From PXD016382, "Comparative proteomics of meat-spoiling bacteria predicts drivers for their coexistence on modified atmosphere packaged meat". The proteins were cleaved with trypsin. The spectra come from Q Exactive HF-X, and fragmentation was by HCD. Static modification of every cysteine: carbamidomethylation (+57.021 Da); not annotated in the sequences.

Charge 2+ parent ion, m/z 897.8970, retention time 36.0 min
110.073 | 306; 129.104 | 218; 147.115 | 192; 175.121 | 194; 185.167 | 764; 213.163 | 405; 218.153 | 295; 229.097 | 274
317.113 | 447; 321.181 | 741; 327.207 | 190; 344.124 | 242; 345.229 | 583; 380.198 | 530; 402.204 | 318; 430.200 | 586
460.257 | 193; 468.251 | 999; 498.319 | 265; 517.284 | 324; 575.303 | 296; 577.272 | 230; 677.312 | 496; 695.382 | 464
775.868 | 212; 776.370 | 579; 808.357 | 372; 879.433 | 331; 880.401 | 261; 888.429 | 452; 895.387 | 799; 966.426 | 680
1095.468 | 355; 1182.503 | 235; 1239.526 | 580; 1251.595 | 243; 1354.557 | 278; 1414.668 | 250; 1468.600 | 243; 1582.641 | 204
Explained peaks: {"y1": 175.121, "a2": 185.167, "b2": 213.163, "internal NN": 229.097, "b3": 327.207, "internal NND": 344.124, "y3": 345.229, "y4": 460.257, "y5": 517.284, "y6": 677.312, "y7": 808.357, "y8": 895.387, "y9": 966.426, "y10": 1095.468, "y11": 1182.503, "y12": 1239.526, "y13": 1354.557, "y14": 1468.600, "y15": 1582.641}
Peptide: VINNDGSEASMCGN(+0.98)GLR (0.90)
Formula: C69H115N23O29S2 | Calculated mass: 1793.7672 Da | Mass error: +6.8 ppm | Share of listed intensity explained: 47% | Backbone bonds with an ion: 14 of 16 | Source protein: Diaminopimelate epimerase (dapF, A0AAW9K2Y6) | Protein positions: 72-88 | Organism: Carnobacterium maltaromaticum | Precursor neutral mass: 1793.779 Da | Order not fixed by the main ion series: V1-I2, G15-L16